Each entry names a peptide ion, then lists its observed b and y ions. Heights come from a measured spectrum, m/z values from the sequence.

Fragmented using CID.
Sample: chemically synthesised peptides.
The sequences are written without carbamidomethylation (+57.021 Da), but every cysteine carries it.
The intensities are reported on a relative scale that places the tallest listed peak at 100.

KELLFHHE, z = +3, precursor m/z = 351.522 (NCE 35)
148.060|27 [y1]
211.593|9 [y3^2+]
285.119|36 [y2]
341.669|9 [y5^2+]
371.229|18 [b3]
398.211|18 [y6^2+]
422.178|55 [y3]
453.253|100 [b7^2+]
462.732|64 [y7^2+]
484.313|27 [b4]
569.247|27 [y4]

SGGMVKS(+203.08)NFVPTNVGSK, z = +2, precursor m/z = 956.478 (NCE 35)
291.166|3 [y3]
333.123|2 [b4]
390.235|2 [y4]
432.191|8 [b5]
504.278|2 [y5]
556.258|1 [b9^2+]
560.286|3 [b6]
605.325|2 [y6]
702.378|100 [y7]
740.886|2 [y12^2+]
761.864|5 [b13^2+]
790.420|3 [y13^2+]
801.446|13 [y8]
811.398|1 [b14^2+]
839.909|1 [b15^2+]
884.451|5 [y15^2+]
912.962|2 [y16^2+]
948.515|9 [y9]
1062.558|7 [y10]
1111.509|2 [b9]
1210.577|9 [b10]
1352.669|9 [y11]
1480.764|4 [y12]
1579.833|1 [y13]
1621.789|2 [b14]
1710.873|2 [y14]

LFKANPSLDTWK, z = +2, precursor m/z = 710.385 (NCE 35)
261.160|3 [b2]
333.192|5 [y2]
375.195|4 [y6^2+]
389.255|7 [b3]
434.240|25 [y3]
460.292|29 [b4]
544.293|2 [b10^2+]
549.267|11 [y4]
574.335|37 [b5]
580.309|100 [y10^2+]
637.332|1 [b11^2+]
653.843|26 [y11^2+]
662.351|4 [y5]
671.388|3 [b6]
749.383|5 [y6]
758.420|2 [b7]
846.436|90 [y7]
871.504|6 [b8]
960.479|64 [y8]
986.531|24 [b9]
1031.516|86 [y9]
1087.578|7 [b10]
1159.611|13 [y10]
1273.658|6 [b11]

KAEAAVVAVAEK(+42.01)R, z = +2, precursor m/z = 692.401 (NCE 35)
200.139|1 [b2]
285.666|1 [b6^2+]
329.182|6 [b3]
345.224|21 [y2]
370.719|4 [b8^2+]
400.219|8 [b4]
455.771|1 [b10^2+]
471.256|18 [b5]
474.267|16 [y3]
528.314|2 [y10^2+]
545.304|40 [y4]
570.325|40 [b6]
628.354|4 [y12^2+]
644.373|37 [y5]
669.393|41 [b7]
715.410|79 [y6]
740.430|23 [b8]
814.478|100 [y7]
839.499|26 [b9]
910.536|12 [b10]
913.547|63 [y8]
984.584|34 [y9]
1039.578|14 [b11]
1055.621|21 [y10]
1184.663|20 [y11]
1209.684|5 [b12]
1255.700|26 [y12]

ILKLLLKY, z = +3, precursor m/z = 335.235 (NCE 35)
182.081|2 [y1]
227.175|3 [b2]
268.676|2 [y4^2+]
291.223|4 [b5^2+]
310.176|2 [y2]
325.218|1 [y5^2+]
355.270|1 [b3]
389.265|16 [y6^2+]
423.260|8 [y3]
445.807|100 [y7^2+]
468.354|2 [b4]
536.344|1 [y4]
649.428|3 [y5]

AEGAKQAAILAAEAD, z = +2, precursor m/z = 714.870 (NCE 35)
329.146|1 [b4]
334.124|4 [y3]
405.162|8 [y4]
420.732|1 [b9^2+]
457.241|2 [b5]
476.199|13 [y5]
477.274|13 [b10^2+]
512.793|27 [b11^2+]
548.311|36 [b12^2+]
585.299|7 [b6]
586.320|3 [y12^2+]
589.283|31 [y6]
612.833|100 [b13^2+]
614.830|3 [y13^2+]
648.351|55 [b14^2+]
656.336|11 [b7]
702.367|7 [y7]
727.373|10 [b8]
773.404|5 [y8]
840.457|56 [b9]
844.441|2 [y9]
953.541|39 [b10]
972.500|2 [y10]
1024.579|31 [b11]
1095.616|20 [b12]
1100.595|1 [y11]
1224.658|2 [b13]

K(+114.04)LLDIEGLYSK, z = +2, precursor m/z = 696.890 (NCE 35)
234.145|8 [y2]
356.229|26 [b2]
397.208|24 [y3]
413.737|1 [b6^2+]
469.313|41 [b3]
510.292|6 [y4]
567.314|27 [y5]
575.821|2 [y10^2+]
580.322|1 [b9^2+]
584.340|20 [b4]
623.838|1 [b10^2+]
809.440|29 [y7]
826.467|14 [b6]
883.488|4 [b7]
924.467|57 [y8]
996.572|21 [b8]
1037.551|100 [y9]
1150.635|7 [y10]
1159.636|12 [b9]
1246.668|5 [b10]

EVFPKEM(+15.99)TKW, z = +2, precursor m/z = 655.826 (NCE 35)
205.097|5 [y1]
229.118|12 [b2]
333.192|4 [y2]
376.187|5 [b3]
419.710|5 [y6^2+]
434.240|4 [y3]
468.236|34 [y7^2+]
541.771|100 [y8^2+]
553.781|14 [b9^2+]
581.275|9 [y4]
591.305|23 [y9^2+]
601.334|2 [b5]
710.318|5 [y5]
730.377|5 [b6]
838.413|5 [y6]
877.412|4 [b7]
935.466|80 [y7]
978.460|5 [b8]
1082.534|14 [y8]
1106.555|11 [b9]

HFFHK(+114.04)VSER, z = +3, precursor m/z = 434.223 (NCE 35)
175.119|17 [y1]
285.135|54 [b2]
304.162|5 [y2]
366.704|57 [y5^2+]
391.194|84 [y3]
406.204|100 [b5^2+]
455.738|40 [b6^2+]
490.262|100 [y4]
499.254|7 [b7^2+]
508.767|73 [y7^2+]
563.775|20 [b8^2+]
569.262|26 [b4]
582.301|83 [y8^2+]
732.400|31 [y5]
869.459|2 [y6]

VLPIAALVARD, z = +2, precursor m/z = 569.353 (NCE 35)
213.160|5 [b2]
290.146|6 [y2]
361.183|7 [y3]
423.297|2 [b4]
460.251|8 [y4]
463.277|68 [y9^2+]
494.334|4 [b5]
502.834|100 [b10^2+]
519.819|3 [y10^2+]
644.373|3 [y6]
678.455|5 [b7]
715.410|3 [y7]
777.523|7 [b8]
848.560|9 [b9]
925.547|15 [y9]

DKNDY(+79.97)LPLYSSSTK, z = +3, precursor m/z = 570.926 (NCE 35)
211.616|2 [y4^2+]
335.193|1 [y3]
336.664|3 [y6^2+]
358.172|10 [b3]
415.160|4 [b6^2+]
422.225|4 [y4]
441.732|100 [y8^2+]
463.686|22 [b7^2+]
473.199|1 [b4]
498.274|2 [y9^2+]
509.257|11 [y5]
520.228|17 [b8^2+]
601.760|7 [b9^2+]
645.276|6 [b10^2+]
672.320|27 [y6]
677.302|6 [y11^2+]
688.792|1 [b11^2+]
716.229|13 [b5]
785.404|4 [y7]
829.313|44 [b6]
882.457|14 [y8]
926.366|1 [b7]
1039.450|2 [b8]

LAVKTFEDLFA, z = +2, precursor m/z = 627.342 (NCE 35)
185.128|1 [b2]
237.123|25 [y2]
284.197|4 [b3]
350.207|2 [y3]
412.292|7 [b4]
452.742|2 [b8^2+]
465.234|6 [y4]
485.748|1 [y8^2+]
509.284|27 [b9^2+]
513.340|7 [b5]
535.282|7 [y9^2+]
570.800|5 [y10^2+]
582.819|100 [b10^2+]
594.277|5 [y5]
660.408|8 [b6]
741.345|3 [y6]
789.451|13 [b7]
842.393|5 [y7]
904.477|9 [b8]
970.488|4 [y8]
1017.562|87 [b9]
1069.556|6 [y9]